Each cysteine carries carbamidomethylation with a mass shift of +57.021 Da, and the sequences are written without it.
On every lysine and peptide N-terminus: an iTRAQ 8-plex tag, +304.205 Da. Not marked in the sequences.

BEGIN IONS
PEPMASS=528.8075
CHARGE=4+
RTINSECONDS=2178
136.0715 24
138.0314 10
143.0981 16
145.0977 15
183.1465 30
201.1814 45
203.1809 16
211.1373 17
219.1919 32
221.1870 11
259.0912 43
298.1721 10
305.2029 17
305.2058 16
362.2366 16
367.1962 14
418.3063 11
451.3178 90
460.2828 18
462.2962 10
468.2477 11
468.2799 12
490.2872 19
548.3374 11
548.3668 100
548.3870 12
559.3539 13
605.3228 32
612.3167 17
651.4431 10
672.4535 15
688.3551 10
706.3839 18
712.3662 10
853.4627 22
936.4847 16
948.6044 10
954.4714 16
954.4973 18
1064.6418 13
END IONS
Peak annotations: b1+ at 362.2366, y1+ at 451.3178, a2+ at 462.2962, b2+ at 490.2872, y2+ at 548.3668, b3+ at 605.3228, b4-H2O+ at 688.3551, b6-H2O+ at 936.4847, y6+ at 948.6044, b6+ at 954.4714
Proposed peptide: GQDTFTPISSILPK
Match probability: 0.99
Mods: only the fixed ones | Theoretical neutral mass: 2111.2088 Da | Backbone bonds with an ion: 7 of 13 | Order taken from the database: T4-T6, P7-I8, S9-L12

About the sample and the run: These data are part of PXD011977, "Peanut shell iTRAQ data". Sample source (organism): Arachis hypogaea. Experimental condition: run type: fraction series; material: shell; extract: high-pH reversed-phase peptide fraction; itraq channels: mixed treatment conditions. Cleavage enzyme: trypsin. The data come from TripleTOF 5600.